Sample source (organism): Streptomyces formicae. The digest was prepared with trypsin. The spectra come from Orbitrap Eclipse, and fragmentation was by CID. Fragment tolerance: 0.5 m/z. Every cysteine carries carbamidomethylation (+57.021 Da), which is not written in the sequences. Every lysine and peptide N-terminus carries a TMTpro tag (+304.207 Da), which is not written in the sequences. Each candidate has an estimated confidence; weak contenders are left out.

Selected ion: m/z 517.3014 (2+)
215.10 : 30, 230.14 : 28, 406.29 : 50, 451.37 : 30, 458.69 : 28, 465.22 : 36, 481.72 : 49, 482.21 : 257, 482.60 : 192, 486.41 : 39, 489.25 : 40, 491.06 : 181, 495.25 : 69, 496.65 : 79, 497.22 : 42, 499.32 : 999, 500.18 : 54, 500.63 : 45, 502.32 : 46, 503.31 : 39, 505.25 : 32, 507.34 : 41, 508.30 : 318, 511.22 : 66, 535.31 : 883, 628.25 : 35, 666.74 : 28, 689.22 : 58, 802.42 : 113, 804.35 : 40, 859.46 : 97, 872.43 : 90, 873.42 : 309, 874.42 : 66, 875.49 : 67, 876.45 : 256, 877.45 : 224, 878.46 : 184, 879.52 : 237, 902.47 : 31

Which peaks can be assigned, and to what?
499.32 → y5+
535.31 → b2+
508.30 → p-H2O++
482.21 → y5-NH3+
802.42 → b5+
859.46 → b6+
500.18 → y5+ isotope
406.29 → b1+
507.34 → a2+
628.25 → y6+
215.10 → y2-NH3+

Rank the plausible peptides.
* TEPGLGR - confident, 99%

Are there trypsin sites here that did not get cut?
None were missed.

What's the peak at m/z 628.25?
That's y6+ at m/z 628.25, in other words the last 6 residues (EPGLGR), charge 1+.

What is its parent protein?
Putative secreted protein (KY5_2989, A0A291Q938), residues 208 to 214.